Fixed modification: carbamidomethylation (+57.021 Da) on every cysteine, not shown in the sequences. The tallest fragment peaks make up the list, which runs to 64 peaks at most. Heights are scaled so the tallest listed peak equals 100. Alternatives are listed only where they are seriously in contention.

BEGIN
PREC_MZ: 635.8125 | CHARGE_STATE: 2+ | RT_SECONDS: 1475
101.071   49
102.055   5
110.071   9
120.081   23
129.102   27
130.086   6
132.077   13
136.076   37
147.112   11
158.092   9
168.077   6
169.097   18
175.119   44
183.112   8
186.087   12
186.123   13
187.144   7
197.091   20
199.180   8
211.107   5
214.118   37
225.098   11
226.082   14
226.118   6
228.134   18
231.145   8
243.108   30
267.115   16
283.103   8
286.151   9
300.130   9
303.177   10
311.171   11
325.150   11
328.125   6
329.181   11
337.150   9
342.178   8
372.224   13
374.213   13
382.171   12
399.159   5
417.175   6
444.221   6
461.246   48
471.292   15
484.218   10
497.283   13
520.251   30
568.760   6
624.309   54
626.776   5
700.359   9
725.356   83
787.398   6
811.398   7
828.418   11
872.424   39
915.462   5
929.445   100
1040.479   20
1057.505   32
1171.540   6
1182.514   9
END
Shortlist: {"VNQGFTYSAQR": "99%"}
Modifications: none
Elemental formula: C55H83N17O18
Calculated monoisotopic mass: 1269.6102 Da
Error: +0.2 ppm
Intensity explained: 68%
Backbone bonds with an ion: 10 of 10
Source protein: LMBR1-like membrane protein (PHATRDRAFT_30810, B7GCP5)
Position in protein: 173-183
Observed mass: 1269.610 Da
Assigned peaks: 175.119 (y1), 303.177 (y2), 374.213 (y3), 461.246 (y4), 624.309 (y5), 725.356 (y6), 872.424 (y7), 929.445 (y8), 1057.505 (y9), 1171.540 (y10), 214.118 (b2), 342.178 (b3), 158.092 (y1-17), 286.151 (y2-17), 444.221 (y4-17), 1040.479 (y9-17), 520.251 (y9-18^2+), 197.091 (b2-17), 325.150 (b3-17), 382.171 (b4-17), 186.123 (a2), 186.087 (internal-QG), 243.108 (internal-NQ), 300.130 (internal-NQG), 101.071 (Imm-Q), 120.081 (Imm-F), 136.076 (Imm-Y)

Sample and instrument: The analysed material came from Phaeodactylum tricornutum. The digestion used trypsin. The experiment used Q Exactive Plus as its mass spectrometer.